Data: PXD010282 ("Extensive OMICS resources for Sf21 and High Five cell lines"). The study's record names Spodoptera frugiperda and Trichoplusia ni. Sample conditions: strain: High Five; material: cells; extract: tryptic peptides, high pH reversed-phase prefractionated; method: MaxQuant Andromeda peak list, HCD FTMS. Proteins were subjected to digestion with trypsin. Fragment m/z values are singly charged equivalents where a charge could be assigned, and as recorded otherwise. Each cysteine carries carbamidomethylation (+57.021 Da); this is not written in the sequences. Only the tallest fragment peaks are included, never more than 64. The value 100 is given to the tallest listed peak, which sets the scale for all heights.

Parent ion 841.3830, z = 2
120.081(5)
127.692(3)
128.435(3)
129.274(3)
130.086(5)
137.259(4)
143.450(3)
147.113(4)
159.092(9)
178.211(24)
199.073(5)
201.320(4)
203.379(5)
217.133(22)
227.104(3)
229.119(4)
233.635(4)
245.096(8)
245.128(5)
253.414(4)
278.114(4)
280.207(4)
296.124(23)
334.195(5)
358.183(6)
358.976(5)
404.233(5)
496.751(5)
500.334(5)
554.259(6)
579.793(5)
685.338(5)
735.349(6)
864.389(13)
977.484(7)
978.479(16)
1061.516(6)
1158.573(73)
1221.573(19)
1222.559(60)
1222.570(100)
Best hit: ESPFPM(ox)LEMAEAWK
Confidence: 0.90
Lower-ranked matches: -
Chemical formula: C76H112N16O23S2 | Calculated monoisotopic mass: 1680.7528 Da | Bond coverage: 6 of 13 | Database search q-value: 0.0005 | Protein match: Gephyrin (LOC113502955, A0A7E5WIB2) | Neutral mass: 1680.751 Da
Ions assigned: 120.08 imm. F | 130.09 y1-NH3 | 147.11 y1 | 159.09 imm. W | 199.07 b2-H2O | 296.12 b3-H2O | 358.18 internal-PM(ox)L | 404.23 y3 | 735.35 y6 | 864.39 y7 | 977.48 y8 | 1221.57 y10